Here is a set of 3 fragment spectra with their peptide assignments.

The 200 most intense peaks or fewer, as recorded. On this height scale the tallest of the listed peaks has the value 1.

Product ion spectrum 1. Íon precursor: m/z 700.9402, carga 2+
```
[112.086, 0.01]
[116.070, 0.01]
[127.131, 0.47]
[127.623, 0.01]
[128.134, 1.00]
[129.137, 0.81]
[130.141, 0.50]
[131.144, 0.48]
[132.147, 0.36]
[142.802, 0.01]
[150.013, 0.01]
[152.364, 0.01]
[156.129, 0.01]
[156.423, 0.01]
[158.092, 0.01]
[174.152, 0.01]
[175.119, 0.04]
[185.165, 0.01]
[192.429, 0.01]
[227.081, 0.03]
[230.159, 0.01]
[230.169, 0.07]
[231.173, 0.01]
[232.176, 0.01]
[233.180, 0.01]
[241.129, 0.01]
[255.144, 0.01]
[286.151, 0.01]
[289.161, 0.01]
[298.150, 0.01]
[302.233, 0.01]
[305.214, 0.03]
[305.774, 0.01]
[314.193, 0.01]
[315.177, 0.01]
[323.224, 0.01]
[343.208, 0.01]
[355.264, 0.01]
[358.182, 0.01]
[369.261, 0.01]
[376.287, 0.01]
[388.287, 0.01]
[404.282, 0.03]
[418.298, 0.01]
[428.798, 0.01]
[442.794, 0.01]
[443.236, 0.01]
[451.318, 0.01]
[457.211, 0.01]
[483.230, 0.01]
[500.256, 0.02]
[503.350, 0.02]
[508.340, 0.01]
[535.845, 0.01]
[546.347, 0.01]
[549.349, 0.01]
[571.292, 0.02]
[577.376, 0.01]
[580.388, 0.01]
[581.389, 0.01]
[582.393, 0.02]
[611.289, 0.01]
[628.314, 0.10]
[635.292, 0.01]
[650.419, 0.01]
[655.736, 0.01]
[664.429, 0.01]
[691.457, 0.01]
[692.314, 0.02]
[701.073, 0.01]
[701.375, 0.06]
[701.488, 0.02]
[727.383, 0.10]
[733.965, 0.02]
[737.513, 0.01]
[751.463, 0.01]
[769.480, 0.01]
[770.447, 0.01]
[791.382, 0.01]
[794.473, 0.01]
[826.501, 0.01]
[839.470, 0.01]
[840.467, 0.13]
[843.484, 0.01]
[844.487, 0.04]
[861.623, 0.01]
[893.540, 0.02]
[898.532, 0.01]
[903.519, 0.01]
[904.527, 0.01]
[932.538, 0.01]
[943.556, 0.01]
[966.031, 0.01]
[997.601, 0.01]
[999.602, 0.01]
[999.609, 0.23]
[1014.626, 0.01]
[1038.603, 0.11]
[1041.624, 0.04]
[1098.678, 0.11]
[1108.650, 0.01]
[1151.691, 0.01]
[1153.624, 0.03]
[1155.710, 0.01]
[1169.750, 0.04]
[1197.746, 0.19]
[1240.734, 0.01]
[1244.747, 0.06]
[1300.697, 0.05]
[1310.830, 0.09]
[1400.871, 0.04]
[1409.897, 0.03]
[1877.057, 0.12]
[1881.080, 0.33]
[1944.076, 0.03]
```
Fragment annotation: 451.32 (y1 +K[TMTpro]) | 508.34 (y2 +G) | 664.43 (y4 +GV) | 751.46 (y5 +S) | 898.53 (y6 +F) | 997.60 (y7 +V) | 404.28 (b1 +[TMTpro]-V) | 503.35 (b2 +V) | 650.42 (b3 +F) | 794.47 (b5 +SG) | 893.54 (b6 +V) | 376.29 (a1) | 1400.87 (parent) | 305.21 (cleaved tag) | 127.13 (reporter ion) | 128.13 (reporter ion) | 129.14 (reporter ion) | 130.14 (reporter ion) | 131.14 (reporter ion) | 132.15 (reporter ion)
Peptide call: [TMTpro]-VVFSGVGK[TMTpro] - probable
Molecular formula: C53[13C]14H111N11[15N]4O16 | Mass error: -1.8 ppm | Matched intensity: 60% | Observed mass: 1399.866 Da

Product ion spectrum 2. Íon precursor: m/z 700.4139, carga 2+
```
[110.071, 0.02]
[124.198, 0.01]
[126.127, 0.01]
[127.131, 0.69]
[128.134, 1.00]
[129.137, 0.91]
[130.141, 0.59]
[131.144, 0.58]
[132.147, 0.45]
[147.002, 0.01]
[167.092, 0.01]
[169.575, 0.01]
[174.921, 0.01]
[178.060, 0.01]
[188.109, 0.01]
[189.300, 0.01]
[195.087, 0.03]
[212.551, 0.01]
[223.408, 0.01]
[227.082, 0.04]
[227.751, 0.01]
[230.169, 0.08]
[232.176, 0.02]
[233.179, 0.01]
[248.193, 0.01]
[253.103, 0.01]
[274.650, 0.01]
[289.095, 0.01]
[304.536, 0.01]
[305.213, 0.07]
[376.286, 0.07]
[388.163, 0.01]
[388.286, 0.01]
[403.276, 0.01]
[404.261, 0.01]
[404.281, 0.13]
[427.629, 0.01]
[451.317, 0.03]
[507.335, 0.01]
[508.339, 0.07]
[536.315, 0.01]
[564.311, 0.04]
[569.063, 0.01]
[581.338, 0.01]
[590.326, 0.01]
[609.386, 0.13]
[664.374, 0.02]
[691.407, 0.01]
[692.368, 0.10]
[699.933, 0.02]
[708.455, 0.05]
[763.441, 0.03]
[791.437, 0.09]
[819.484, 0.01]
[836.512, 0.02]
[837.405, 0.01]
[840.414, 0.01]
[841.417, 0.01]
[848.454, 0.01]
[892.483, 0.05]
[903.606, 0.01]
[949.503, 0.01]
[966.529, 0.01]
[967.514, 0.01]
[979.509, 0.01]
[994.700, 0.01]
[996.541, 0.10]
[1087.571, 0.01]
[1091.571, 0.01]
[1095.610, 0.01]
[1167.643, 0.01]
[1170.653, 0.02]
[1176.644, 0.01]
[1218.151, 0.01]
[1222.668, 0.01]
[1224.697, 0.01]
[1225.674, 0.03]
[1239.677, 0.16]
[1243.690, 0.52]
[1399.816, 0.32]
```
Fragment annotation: 451.32 (y1 +K[TMTpro]) | 508.34 (y2 +G) | 609.39 (y3 +T) | 708.46 (y4 +V) | 836.51 (y5 +Q) | 996.54 (y6 +C[Carbamidomethyl]) | 404.28 (b1 +[TMTpro]-V) | 564.31 (b2 +C[Carbamidomethyl]) | 692.37 (b3 +Q) | 791.44 (b4 +V) | 892.48 (b5 +T) | 949.50 (b6 +G) | 819.48 (y5-NH3) | 979.51 (y6-NH3) | 376.29 (a1) | 536.32 (a2) | 664.37 (a3) | 763.44 (a4) | 691.41 (parent-H2O 2+) | 1399.82 (parent) | 388.16 (int. C[Carbamidomethyl]QV) | 305.21 (cleaved tag) | 126.13 (reporter ion) | 127.13 (reporter ion) | 128.13 (reporter ion) | 129.14 (reporter ion) | 130.14 (reporter ion) | 131.14 (reporter ion) | 132.15 (reporter ion)
Peptide call: [TMTpro]-VC[Carbamidomethyl]QVTGK[TMTpro] - secure
Molecular formula: C48[13C]14H108N12[15N]4O17S | Mass error: -1.3 ppm | Matched intensity: 82% | Observed mass: 1398.813 Da

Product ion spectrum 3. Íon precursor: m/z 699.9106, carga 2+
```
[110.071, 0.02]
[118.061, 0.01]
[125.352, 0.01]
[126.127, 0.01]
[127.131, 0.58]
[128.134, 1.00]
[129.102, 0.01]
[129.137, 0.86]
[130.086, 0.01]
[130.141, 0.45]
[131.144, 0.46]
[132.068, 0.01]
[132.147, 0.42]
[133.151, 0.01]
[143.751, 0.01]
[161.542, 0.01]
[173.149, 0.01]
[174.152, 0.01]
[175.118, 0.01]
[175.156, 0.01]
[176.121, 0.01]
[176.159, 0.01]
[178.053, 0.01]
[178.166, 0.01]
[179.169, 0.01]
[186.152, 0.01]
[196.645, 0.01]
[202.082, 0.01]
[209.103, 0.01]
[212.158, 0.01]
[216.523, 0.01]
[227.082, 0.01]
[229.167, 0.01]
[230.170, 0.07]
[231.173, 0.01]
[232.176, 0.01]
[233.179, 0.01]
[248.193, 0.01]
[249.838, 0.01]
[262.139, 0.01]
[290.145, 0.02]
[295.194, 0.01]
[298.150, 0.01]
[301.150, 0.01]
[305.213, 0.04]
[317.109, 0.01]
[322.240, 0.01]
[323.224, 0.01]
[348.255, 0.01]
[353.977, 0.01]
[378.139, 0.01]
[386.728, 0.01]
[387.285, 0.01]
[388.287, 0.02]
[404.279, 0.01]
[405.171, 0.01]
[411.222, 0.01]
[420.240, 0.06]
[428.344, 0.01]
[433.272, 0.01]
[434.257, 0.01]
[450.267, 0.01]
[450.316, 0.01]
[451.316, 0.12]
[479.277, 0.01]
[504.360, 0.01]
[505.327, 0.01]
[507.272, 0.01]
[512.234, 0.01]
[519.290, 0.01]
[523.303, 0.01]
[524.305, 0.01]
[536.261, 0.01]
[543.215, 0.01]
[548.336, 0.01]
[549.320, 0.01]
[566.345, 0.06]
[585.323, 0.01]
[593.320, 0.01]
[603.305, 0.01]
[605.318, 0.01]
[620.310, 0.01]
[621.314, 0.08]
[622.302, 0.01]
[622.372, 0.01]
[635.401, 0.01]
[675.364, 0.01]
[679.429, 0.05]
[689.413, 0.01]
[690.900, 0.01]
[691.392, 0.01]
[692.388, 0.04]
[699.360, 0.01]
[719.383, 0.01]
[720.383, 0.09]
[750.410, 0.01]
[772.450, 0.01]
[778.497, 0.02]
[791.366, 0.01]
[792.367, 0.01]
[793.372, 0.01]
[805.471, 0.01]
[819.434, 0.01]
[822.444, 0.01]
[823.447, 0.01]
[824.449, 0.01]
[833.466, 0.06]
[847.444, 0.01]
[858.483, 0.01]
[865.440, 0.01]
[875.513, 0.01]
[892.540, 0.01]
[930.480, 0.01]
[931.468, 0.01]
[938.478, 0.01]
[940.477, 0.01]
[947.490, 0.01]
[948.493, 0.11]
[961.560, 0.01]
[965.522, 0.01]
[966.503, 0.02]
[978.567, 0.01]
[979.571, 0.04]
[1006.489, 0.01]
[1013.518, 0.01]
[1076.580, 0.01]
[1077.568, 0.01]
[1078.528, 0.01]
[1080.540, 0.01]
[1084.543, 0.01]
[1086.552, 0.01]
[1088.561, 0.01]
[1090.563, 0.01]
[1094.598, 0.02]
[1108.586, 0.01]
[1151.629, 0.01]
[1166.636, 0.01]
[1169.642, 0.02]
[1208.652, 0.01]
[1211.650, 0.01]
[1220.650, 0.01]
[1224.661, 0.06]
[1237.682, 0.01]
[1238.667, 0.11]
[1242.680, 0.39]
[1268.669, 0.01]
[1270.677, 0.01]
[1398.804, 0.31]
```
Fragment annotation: 451.32 (y1 +K[TMTpro]) | 566.35 (y2 +D) | 679.43 (y3 +L) | 778.50 (y4 +V) | 892.54 (y5 +N) | 979.57 (y6 +S) | 420.24 (b1 +[TMTpro]-D) | 507.27 (b2 +S) | 621.31 (b3 +N) | 720.38 (b4 +V) | 833.47 (b5 +L) | 948.49 (b6 +D) | 548.34 (y2-H2O) | 549.32 (y2-NH3) | 875.51 (y5-NH3) | 961.56 (y6-H2O) | 603.31 (b3-H2O) | 930.48 (b6-H2O) | 931.47 (b6-NH3) | 479.28 (a2) | 593.32 (a3) | 692.39 (a4) | 805.47 (a5) | 690.90 (parent-H2O 2+) | 691.39 (parent-NH3 2+) | 1398.80 (parent) | 301.15 (int. SNV) | 305.21 (cleaved tag) | 126.13 (reporter ion) | 127.13 (reporter ion) | 128.13 (reporter ion) | 129.14 (reporter ion) | 130.14 (reporter ion) | 131.14 (reporter ion) | 132.15 (reporter ion) | 133.15 (reporter ion)
Peptide call: [TMTpro]-DSNVLDK[TMTpro] - secure
Molecular formula: C48[13C]14H105N11[15N]4O20 | Mass error: +3.9 ppm | Matched intensity: 82% | Observed mass: 1397.807 Da

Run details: Protease for the digest: trypsin. The measurements were made on Orbitrap Exploris 480. Processing: isotope clusters collapsed and converted to charge 1; other peaks left as measured.